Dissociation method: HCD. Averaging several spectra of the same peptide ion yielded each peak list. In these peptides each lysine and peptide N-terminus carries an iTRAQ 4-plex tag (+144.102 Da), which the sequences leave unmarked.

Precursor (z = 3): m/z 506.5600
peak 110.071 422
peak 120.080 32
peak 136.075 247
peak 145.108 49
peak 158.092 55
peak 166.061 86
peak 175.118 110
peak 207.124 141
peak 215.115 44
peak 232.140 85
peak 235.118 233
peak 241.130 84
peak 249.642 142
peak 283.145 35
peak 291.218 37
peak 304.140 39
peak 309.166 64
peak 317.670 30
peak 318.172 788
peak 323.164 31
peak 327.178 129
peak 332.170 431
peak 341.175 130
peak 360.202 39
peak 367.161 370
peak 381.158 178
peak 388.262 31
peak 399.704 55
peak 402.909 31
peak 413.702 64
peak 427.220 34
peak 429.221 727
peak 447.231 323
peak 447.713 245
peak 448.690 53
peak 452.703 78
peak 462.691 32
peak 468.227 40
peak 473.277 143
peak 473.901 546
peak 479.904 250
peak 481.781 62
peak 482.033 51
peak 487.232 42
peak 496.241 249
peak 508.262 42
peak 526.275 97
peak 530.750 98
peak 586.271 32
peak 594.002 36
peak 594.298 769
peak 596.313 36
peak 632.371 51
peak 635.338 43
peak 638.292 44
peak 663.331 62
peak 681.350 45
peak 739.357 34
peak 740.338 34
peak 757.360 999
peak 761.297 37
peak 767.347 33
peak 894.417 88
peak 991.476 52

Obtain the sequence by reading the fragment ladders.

Precursor record: m/z 506.5600 | charge 3+ | neutral mass 1516.658 Da.

With water plus a proton (19.018) as the starting point, the y ladder from the C-terminus reads:
y1 175.118: +156.100 = R
y ion 447.231: +272.113 = a gap, left open
y ion 594.298: +147.067 = F
y ion 757.360: +163.062 = Y
y ion 894.417: +137.057 = H
y ion 991.476: +97.059 = P
End of the y ladder to MH+: 526.19 = a gap, left open

Reading the b ions from the N-terminus, with a proton (1.007) as the start:
b1 232.140: +231.133 = S with the terminal +144.10
b2 360.202: +128.062 = Q
b ion 761.297: +401.095 = a gap, left open

The complement of y 991.476 lies 166.99 from b 360.202: S(+79.97)

Together the steps give SQS(ph)PHYF(272.113 Da)R, with each open stretch written as its mass.

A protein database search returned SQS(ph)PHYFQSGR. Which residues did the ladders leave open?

272.113 Da is QSG, whose residues add up to 272.112.
The whole peptide comes to 1516.658 Da, against 1516.658 measured.

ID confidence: very likely, 95%
Peak annotations: y1 (175.118), y4 (447.231), y5 (594.298), y6 (757.360), y7 (894.417), y7^2 (447.713), y8 (991.476), y8^2 (496.241), b1 (232.140), b2 (360.202), b5 (761.297), b5^2 (381.158), b6^2 (462.691), y1-NH3 (158.092), y2-NH3 (215.115), y6-H2O (739.357), y6-NH3 (740.338), y9-H3PO4^2 (530.750), b3-H3PO4 (429.221), b4-H3PO4 (526.275), b5-H3PO4 (663.331), b5-H3PO4^2 (332.170), b6-H3PO4^2 (413.702), b7-H3PO4^2 (487.232), precursor-H3PO4^3 (473.901), internal PH-CO (207.124), internal PH (235.118), imm. H (110.071), imm. F (120.080), imm. Y (136.075), tag ion (145.108)